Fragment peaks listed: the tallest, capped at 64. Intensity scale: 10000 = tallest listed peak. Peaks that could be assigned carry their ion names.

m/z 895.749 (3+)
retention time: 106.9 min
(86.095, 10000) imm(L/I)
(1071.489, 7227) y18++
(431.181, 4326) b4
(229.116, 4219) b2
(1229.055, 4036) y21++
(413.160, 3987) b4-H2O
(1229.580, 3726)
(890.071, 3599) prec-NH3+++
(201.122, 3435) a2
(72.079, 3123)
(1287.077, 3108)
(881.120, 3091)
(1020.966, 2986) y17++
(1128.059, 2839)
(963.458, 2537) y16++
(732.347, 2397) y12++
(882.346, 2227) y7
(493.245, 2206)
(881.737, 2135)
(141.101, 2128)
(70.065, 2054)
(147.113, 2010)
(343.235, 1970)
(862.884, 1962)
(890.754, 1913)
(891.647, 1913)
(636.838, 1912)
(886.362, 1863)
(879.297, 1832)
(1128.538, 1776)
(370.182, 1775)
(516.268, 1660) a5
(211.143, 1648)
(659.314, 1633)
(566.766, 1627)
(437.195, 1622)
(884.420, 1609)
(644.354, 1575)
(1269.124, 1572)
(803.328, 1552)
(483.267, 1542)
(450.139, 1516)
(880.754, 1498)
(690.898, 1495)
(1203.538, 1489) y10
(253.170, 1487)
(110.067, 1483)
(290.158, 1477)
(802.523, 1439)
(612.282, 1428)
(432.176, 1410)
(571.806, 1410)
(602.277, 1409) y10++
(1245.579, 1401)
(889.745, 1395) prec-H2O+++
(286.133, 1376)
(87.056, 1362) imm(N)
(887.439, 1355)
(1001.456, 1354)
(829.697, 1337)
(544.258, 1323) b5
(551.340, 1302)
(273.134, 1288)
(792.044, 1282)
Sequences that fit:
* LDSDLTDSDLFFLLAHDSDEFNR - high
Elemental formula: C118H173N29O43; Protein: Aminopeptidase N (L484_024255, W9QHB9); Position in protein: 619-641; Neutral mass: 2684.225 Da; Order not shown by the fragments: L1-D2, S3-D4, S8-F11, F12-L13, L14-H16, D17-R23

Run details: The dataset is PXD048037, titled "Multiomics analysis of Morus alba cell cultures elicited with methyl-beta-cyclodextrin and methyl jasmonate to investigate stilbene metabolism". Sample species: Morus alba. Experimental condition: material: suspension culture cells; extract: total protein, phenol extraction, tryptic digest. The proteins had been digested by trypsin. MS/MS on 6550 iFunnel Q-TOF LC/MS, fragmentation by CID.